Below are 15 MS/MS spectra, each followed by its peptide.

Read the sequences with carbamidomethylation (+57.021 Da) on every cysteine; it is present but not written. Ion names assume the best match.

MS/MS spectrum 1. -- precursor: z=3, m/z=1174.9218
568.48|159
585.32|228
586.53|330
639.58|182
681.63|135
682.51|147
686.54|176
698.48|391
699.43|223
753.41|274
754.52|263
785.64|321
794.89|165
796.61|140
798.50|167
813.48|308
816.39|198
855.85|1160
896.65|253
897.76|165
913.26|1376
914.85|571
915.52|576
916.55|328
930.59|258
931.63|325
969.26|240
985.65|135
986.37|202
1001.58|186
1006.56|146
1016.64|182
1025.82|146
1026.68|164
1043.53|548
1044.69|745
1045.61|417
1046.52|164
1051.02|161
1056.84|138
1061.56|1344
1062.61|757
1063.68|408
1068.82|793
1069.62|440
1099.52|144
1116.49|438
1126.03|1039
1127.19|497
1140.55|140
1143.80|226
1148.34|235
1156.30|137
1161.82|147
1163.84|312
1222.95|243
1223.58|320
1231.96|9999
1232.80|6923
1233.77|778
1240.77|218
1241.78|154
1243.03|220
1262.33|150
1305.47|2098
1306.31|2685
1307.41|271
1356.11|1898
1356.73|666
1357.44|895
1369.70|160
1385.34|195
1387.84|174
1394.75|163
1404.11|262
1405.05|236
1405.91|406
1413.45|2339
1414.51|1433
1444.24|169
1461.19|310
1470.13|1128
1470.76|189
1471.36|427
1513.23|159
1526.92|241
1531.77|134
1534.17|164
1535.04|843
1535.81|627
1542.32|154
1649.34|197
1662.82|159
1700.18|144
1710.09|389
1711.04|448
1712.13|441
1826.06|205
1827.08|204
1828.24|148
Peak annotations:
- 915.52: y8
- 1240.77: y11
- 1710.09: y16
- 855.85: y16(2+)
- 913.26: y17(2+)
- 1068.82: y20(2+)
- 1126.03: y21(2+)
- 1231.96: y23(2+)
- 1305.47: y24(2+)
- 1470.13: y27(2+)
- 585.32: b5
- 813.48: b7
- 1061.56: b9
- 896.65: b8-18
- 1044.69: b9-17
- 1356.11: y25(2+) or y12
- 1413.45: y26(2+) or b26(2+)
- 897.76: b8-18+i
- 916.55: y8+i
- 1045.61: b9-17+i
- 1062.61: b9+i
- 1241.78: y11+i
- 1711.04: y16+i
Interpretation: INEVELDTFPDNPTIDPVTGDVLLGCHPIGFK
Probability: 0.90

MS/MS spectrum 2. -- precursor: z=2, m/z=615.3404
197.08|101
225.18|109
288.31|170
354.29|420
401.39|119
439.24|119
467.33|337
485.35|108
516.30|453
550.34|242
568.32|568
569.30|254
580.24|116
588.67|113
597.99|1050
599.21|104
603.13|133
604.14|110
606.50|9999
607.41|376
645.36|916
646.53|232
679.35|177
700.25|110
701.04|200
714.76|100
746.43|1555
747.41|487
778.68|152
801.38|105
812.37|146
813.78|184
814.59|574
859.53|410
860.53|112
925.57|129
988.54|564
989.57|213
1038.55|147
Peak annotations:
- 516.30: y4
- 645.36: y5
- 746.43: y6
- 859.53: y7
- 988.54: y8
- 354.29: b3-17
- 467.33: b4-17
- 568.32: b5-17
- 606.50: precursor-18(2+)
- 569.30: b5-17+i
- 646.53: y5+i
- 747.41: y6+i
- 860.53: y7+i
- 989.57: y8+i
Interpretation: QIELTEDLIR
Probability: 0.99

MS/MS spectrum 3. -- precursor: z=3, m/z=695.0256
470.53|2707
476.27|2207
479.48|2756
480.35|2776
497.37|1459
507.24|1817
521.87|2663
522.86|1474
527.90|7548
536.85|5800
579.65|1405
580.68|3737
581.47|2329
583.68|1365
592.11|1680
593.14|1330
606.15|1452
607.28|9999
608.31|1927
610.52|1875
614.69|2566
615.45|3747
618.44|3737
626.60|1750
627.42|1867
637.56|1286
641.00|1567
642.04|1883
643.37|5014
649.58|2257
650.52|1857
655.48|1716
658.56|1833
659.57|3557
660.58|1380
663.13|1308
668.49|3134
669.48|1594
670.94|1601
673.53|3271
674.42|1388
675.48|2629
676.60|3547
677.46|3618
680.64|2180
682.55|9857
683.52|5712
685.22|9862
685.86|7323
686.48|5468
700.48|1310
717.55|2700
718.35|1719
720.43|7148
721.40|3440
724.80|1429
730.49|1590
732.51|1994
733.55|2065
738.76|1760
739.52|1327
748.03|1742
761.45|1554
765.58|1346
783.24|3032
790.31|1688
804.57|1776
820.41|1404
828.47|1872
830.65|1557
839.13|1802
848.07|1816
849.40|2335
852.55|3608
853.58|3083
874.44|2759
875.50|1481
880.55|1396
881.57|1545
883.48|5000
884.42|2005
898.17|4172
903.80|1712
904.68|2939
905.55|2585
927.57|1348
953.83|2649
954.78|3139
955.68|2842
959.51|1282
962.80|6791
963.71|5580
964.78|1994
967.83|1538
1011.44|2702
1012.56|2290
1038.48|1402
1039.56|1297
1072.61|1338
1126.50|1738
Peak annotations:
- 476.27: y4
- 607.28: y5
- 720.43: y6
- 883.48: y7
- 1011.44: y8
- 1126.50: y9
- 480.35: b4
- 643.37: b5
- 700.48: b6
- 828.47: b7
- 479.48: b8(2+)
- 1072.61: b9
- 682.55: b11(2+)
- 804.57: b13(2+)
- 848.07: b14(2+)
- 536.85: b9(2+) or b13(3+)
- 608.31: y5+i
- 721.40: y6+i
- 884.42: y7+i
Interpretation: RPILYGKEDQYIMSVDR
Probability: 0.99

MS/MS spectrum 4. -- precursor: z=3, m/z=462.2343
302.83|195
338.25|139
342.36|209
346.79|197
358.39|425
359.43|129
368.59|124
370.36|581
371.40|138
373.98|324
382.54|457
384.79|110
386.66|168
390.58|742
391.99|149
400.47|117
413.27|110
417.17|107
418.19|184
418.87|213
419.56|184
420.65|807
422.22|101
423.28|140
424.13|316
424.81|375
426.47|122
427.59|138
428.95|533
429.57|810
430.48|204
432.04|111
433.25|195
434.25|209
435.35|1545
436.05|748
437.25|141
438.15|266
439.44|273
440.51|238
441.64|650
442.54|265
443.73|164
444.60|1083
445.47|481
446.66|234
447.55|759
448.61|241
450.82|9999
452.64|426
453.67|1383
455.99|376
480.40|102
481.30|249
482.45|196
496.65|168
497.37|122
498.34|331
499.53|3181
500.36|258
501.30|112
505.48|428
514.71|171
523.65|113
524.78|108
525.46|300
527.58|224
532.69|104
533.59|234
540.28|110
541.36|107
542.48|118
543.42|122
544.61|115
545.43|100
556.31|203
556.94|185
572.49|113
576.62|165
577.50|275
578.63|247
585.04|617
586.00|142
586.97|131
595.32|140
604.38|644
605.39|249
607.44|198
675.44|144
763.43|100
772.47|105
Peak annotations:
- 604.38: y5
- 435.35: y8(2+)
- 499.53: y9(2+)
- 605.39: y5+i
Interpretation: ESGNKPPAM(ox)VPNK
Probability: 0.99

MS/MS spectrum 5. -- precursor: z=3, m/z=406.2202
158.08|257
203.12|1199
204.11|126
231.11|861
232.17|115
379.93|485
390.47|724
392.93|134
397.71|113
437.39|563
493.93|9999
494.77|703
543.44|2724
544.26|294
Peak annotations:
- 437.39: y7(2+)
- 493.93: y8(2+)
- 543.44: y9(2+)
- 231.11: b2
- 158.08: y1-17
- 203.12: a2
Interpretation: MVLDGEIQRR
Probability: 0.90

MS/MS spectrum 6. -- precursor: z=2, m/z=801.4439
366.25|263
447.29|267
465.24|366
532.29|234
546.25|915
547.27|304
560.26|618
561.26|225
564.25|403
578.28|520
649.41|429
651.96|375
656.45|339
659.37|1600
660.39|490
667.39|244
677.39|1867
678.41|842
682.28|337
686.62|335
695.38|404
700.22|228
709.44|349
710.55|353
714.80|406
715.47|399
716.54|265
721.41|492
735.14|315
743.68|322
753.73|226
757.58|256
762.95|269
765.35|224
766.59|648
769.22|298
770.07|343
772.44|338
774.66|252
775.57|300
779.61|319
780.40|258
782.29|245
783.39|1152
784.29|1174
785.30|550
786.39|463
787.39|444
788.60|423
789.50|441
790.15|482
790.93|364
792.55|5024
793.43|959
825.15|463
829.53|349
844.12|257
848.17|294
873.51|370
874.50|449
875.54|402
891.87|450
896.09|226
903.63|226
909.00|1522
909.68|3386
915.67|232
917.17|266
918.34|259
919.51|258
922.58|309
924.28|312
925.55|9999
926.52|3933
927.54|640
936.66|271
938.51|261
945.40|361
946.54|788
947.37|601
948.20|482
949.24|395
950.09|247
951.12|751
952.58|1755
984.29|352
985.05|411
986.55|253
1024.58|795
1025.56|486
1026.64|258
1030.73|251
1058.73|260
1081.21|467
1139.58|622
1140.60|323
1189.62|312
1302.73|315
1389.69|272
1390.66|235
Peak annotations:
- 925.55: y8
- 1024.58: y9
- 1139.58: y10
- 1302.73: y11
- 1389.69: y12
- 578.28: b5
- 677.39: b6
- 560.26: b5-18
- 659.37: b6-18
- 649.41: a6
- 792.55: precursor-18(2+)
- 561.26: b5-18+i
- 660.39: b6-18+i
- 678.41: b6+i
- 926.52: y8+i
- 1025.56: y9+i
- 1140.60: y10+i
- 1390.66: y12+i
Interpretation: VLSYDVPPQEILTK
Probability: 0.90

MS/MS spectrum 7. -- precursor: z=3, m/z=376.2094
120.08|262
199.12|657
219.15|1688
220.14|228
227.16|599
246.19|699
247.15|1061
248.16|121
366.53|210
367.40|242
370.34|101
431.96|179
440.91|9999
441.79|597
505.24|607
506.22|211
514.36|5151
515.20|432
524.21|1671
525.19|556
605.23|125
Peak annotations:
- 605.23: y5
- 367.40: y6(2+)
- 440.91: y7(2+)
- 514.36: y8(2+)
- 247.15: b2
- 219.15: a2
- 120.08: imm(F)
Interpretation: VFFKDETIK
Probability: 0.99

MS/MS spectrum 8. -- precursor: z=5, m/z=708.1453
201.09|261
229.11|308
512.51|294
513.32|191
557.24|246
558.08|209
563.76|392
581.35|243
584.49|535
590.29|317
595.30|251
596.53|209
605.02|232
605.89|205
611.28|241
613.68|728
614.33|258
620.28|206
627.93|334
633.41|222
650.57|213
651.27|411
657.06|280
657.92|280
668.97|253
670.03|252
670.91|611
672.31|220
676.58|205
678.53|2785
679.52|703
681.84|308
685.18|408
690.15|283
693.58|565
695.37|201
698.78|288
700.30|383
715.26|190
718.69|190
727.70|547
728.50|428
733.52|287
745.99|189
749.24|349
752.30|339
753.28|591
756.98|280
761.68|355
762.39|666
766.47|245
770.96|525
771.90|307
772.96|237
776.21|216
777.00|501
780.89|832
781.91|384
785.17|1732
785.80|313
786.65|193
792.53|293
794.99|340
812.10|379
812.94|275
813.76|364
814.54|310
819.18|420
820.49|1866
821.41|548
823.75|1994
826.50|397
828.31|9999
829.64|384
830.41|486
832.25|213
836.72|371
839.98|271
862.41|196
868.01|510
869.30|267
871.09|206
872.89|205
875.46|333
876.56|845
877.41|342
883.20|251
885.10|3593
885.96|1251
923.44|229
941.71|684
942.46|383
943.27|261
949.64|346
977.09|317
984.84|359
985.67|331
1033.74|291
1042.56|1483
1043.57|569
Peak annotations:
- 678.53: y12(2+)
- 820.49: y15(2+)
- 229.11: b2
- 766.47: b7
- 828.31: b15(2+)
- 785.17: b14(2+) or y14(2+)
- 885.10: y16(2+) or b16(2+)
Interpretation: DLGMLVHEQGEMLDSIEANVETTAVHVEEGRK
Probability: 0.90

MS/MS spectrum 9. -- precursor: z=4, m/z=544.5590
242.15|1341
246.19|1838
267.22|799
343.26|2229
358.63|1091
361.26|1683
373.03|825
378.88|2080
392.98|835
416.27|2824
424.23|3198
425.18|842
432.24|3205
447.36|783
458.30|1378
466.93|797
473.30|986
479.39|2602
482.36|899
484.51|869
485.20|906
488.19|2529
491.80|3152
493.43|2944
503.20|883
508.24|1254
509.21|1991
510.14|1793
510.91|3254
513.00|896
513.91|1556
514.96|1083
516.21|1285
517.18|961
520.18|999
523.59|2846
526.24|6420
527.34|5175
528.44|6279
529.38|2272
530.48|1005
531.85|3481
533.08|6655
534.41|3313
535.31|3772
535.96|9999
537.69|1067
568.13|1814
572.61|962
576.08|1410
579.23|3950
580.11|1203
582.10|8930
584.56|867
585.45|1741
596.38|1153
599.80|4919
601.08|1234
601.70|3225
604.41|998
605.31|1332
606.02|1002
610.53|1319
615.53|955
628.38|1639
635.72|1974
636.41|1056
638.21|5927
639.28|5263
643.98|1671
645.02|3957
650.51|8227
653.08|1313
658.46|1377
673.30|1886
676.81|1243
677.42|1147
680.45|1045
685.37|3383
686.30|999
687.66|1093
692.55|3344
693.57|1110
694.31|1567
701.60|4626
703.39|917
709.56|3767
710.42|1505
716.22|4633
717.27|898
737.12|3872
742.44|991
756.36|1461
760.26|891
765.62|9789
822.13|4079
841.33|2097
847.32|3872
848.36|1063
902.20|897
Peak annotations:
- 246.19: y2
- 361.26: y3
- 432.24: y4
- 533.08: y5
- 267.22: y5(2+)
- 703.39: y7
- 242.15: b2
- 680.45: b6
- 466.93: b8(2+)
- 601.70: b11(2+)
- 645.02: b12(2+)
- 701.60: b13(2+)
- 737.12: b14(2+)
- 491.80: b14(3+)
- 765.62: b15(2+)
- 510.91: b15(3+)
- 822.13: b16(2+)
Interpretation: KIIPIDDHIGVSIAGLTADAR
Probability: 0.99

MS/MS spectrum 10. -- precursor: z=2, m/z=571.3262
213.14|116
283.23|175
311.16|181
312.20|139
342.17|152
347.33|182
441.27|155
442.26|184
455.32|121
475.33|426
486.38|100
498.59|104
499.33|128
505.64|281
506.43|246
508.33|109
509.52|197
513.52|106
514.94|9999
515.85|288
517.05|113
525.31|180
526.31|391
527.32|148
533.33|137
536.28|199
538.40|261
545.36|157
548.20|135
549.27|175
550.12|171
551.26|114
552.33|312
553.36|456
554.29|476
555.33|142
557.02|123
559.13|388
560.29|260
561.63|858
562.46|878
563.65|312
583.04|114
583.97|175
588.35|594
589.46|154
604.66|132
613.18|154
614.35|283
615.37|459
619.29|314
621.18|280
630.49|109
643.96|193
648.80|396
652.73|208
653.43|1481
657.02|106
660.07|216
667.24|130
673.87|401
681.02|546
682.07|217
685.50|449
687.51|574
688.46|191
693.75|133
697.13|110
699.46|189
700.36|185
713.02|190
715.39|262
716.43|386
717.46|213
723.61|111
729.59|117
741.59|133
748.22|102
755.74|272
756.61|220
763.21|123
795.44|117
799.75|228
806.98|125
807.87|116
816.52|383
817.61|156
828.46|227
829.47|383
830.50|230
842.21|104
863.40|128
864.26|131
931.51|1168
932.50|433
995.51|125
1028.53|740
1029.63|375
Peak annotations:
- 475.33: y4
- 588.35: y5
- 687.51: y6
- 816.52: y7
- 931.51: y8
- 1028.53: y9
- 514.94: y9(2+)
- 554.29: b5
- 526.31: a5
- 562.46: precursor-18(2+)
- 555.33: b5+i
- 589.46: y5+i
- 688.46: y6+i
- 817.61: y7+i
- 932.50: y8+i
- 1029.63: y9+i
Interpretation: IPDEVLQSLK
Probability: 0.99

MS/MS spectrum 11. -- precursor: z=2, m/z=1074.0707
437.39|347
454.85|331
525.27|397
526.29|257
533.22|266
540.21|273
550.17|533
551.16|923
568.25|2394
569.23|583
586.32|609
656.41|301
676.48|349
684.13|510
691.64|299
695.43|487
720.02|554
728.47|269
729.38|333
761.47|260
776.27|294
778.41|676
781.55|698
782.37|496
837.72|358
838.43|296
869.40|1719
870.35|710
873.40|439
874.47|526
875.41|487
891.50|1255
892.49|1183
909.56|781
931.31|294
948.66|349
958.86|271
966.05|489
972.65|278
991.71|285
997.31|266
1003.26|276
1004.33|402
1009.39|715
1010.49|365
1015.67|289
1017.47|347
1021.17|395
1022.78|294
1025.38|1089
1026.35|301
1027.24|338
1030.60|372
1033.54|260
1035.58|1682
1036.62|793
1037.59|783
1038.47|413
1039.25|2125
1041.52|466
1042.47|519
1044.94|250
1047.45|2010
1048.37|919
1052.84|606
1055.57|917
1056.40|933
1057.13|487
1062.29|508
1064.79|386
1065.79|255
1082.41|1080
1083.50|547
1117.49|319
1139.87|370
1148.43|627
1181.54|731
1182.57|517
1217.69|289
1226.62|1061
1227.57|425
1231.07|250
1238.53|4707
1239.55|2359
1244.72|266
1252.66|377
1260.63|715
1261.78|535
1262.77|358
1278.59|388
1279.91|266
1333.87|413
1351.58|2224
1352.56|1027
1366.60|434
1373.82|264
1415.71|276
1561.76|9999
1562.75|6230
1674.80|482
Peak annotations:
- 869.40: y8
- 1025.38: y10
- 1082.41: y11
- 1181.54: y12
- 1238.53: y13
- 1351.58: y14
- 1561.76: y16
- 1674.80: y17
- 1017.47: y21(2+)
- 586.32: b6
- 909.56: b9
- 1278.59: b14
- 568.25: b6-18
- 778.41: b8-18
- 891.50: b9-18
- 1047.45: b11-18
- 1260.63: b14-18
- 870.35: y8+i
- 1026.35: y10+i
- 1048.37: b11-18+i
- 1083.50: y11+i
- 1182.57: y12+i
- 1239.55: y13+i
- 1352.56: y14+i
- 1562.75: y16+i
Interpretation: LTNGSIPIIGVGGVSSGQEAYK
Probability: 0.99

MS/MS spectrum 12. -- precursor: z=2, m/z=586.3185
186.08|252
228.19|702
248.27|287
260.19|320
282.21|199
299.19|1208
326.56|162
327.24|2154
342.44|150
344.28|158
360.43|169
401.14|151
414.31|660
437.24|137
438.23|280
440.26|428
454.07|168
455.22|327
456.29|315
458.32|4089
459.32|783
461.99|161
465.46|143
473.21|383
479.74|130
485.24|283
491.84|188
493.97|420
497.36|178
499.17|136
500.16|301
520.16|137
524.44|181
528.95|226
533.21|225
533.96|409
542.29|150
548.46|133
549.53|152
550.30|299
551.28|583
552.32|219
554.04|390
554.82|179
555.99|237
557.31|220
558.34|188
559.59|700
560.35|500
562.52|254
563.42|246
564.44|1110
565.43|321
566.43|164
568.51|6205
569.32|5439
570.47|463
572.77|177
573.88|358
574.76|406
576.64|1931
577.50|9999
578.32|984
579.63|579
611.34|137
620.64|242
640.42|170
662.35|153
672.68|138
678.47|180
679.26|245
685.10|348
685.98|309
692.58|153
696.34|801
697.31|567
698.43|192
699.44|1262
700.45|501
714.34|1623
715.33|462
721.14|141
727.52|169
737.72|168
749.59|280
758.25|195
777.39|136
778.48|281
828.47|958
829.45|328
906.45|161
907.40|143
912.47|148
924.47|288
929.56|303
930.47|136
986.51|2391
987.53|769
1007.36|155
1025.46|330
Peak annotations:
- 248.27: y2
- 458.32: y4
- 699.44: y6
- 828.47: y7
- 929.56: y8
- 986.51: y9
- 186.08: b2
- 473.21: b5
- 714.34: b7
- 924.47: b9
- 1025.46: b10
- 440.26: y4-18
- 327.24: b4-17
- 455.22: b5-18
- 696.34: b7-18
- 577.50: precursor-18(2+)
- 459.32: y4+i
- 700.45: y6+i
- 715.33: b7+i
- 829.45: y7+i
- 930.47: y8+i
- 987.53: y9+i
Interpretation: GQGTELQPLTK
Probability: 0.99

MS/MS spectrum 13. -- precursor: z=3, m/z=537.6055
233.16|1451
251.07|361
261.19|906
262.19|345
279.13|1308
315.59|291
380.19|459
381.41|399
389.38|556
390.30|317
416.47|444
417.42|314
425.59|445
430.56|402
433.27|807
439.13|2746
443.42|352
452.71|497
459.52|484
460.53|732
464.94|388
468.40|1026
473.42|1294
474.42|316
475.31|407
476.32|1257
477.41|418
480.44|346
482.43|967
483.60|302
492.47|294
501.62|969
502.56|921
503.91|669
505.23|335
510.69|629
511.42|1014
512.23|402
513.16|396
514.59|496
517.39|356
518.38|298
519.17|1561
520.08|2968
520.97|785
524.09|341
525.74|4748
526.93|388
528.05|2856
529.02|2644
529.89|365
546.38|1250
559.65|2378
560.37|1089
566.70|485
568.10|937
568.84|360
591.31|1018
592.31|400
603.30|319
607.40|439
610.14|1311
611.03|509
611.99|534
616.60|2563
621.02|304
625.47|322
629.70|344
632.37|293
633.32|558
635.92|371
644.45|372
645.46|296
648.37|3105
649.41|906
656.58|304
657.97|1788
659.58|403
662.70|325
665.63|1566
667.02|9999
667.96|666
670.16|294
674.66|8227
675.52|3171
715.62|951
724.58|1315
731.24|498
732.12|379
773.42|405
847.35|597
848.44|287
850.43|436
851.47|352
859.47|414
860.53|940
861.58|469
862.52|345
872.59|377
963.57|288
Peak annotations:
- 389.38: y3
- 476.32: y4
- 591.31: y5
- 648.37: y6
- 616.60: y11(2+)
- 667.02: y12(2+)
- 724.58: y13(2+)
- 279.13: b2
- 380.19: b3
- 850.43: b7
- 963.57: b8
- 482.43: b8(2+)
- 715.62: y13-18(2+)
- 261.19: b2-18
- 473.42: b8-18(2+)
- 439.13: y8(2+) or y12-18(3+)
- 477.41: y4+i
- 592.31: y5+i
- 649.41: y6+i
Interpretation: YDTINKDLGDSTLR
Probability: 0.99

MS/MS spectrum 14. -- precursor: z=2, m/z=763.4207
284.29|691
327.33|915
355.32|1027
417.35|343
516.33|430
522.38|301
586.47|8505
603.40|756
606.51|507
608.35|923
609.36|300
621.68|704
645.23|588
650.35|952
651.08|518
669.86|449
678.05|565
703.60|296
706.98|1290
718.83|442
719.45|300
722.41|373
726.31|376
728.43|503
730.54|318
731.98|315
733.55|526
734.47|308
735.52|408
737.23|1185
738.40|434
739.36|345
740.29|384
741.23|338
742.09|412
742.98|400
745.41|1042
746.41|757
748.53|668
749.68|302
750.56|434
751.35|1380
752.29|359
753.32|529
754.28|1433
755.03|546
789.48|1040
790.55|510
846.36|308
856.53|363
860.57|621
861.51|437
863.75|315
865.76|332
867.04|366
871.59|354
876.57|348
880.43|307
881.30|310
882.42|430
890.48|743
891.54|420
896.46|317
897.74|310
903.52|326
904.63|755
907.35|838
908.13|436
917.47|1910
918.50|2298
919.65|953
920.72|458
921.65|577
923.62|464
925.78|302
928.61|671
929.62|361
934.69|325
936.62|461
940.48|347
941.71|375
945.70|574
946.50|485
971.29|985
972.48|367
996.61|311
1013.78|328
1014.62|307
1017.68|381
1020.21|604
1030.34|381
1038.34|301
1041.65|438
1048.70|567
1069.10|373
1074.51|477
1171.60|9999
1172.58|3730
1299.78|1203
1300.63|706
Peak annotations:
- 417.35: y3
- 516.33: y4
- 603.40: y5
- 789.48: y6
- 918.50: y7
- 1074.51: y9
- 1171.60: y10
- 586.47: y10(2+)
- 1299.78: y12
- 650.35: y12(2+)
- 706.98: y13(2+)
- 284.29: b3
- 355.32: b4
- 608.35: b7
- 923.62: b9
- 719.45: b8-18
- 327.33: a4
- 754.28: precursor-18(2+)
- 609.36: b7+i
- 790.55: y6+i
- 919.65: y7+i
- 1172.58: y10+i
- 1300.63: y12+i
Interpretation: ILGAPGVEWSVELR
Probability: 0.99

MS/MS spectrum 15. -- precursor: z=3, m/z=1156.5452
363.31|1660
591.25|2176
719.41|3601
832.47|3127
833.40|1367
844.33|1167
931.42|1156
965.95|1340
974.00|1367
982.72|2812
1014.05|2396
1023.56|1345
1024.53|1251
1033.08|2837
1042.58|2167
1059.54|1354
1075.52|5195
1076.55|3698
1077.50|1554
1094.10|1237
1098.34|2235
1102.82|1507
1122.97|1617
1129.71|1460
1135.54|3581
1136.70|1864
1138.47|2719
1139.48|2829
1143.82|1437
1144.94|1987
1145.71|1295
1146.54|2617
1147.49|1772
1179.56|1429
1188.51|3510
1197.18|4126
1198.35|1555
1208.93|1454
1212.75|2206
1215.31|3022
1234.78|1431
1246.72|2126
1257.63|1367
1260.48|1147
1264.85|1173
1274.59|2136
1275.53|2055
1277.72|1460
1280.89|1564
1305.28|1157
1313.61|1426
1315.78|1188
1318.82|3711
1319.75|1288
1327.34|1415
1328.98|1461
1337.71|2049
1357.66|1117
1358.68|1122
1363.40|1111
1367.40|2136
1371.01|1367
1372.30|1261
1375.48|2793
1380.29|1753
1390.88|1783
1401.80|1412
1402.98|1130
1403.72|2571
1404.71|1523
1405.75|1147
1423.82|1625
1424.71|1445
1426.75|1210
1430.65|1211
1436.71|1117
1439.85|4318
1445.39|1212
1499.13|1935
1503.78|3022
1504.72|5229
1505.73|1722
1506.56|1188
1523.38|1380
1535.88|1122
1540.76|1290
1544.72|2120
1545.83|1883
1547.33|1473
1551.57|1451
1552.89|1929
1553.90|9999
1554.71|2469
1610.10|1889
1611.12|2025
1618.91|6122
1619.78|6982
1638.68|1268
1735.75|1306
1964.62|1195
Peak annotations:
- 363.31: y3
- 591.25: y5
- 719.41: y6
- 832.47: y7
- 1075.52: y9
- 1146.54: y10
- 1274.59: y11
- 1403.72: y12
- 1504.72: y13
- 931.42: y16(2+)
- 1280.89: y22(2+)
- 1401.80: y24(2+)
- 1445.39: y25(2+)
- 1135.54: b10
- 1735.75: b15
- 982.72: b17(2+)
- 1033.08: b18(2+)
- 1197.18: b21(2+)
- 1318.82: b23(2+)
- 1375.48: b24(2+)
- 1503.78: b26(2+)
- 1618.91: b28(2+)
- 1257.63: y11-17
- 833.40: y7+i
- 1076.55: y9+i
- 1136.70: b10+i
- 1147.49: y10+i
- 1275.53: y11+i
- 1404.71: y12+i
- 1505.73: y13+i
Interpretation: HVNIDSIENLQDDLEDLTEQANEIQEVMGR
Probability: 0.99

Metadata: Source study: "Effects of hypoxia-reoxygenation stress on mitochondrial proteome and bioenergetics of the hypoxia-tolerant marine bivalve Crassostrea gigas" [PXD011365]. This sample is of Magallana gigas origin. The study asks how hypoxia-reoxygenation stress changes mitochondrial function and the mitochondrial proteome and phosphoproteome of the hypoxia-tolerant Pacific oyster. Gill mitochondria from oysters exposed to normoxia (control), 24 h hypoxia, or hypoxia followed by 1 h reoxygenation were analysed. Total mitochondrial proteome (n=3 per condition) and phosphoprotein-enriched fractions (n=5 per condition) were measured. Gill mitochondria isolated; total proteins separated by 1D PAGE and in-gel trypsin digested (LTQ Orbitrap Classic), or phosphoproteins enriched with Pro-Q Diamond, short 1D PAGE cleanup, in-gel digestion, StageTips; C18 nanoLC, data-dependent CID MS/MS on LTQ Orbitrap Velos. Enzyme used for proteolysis: trypsin. The fragment scans are low resolution (about ±0.5 m/z).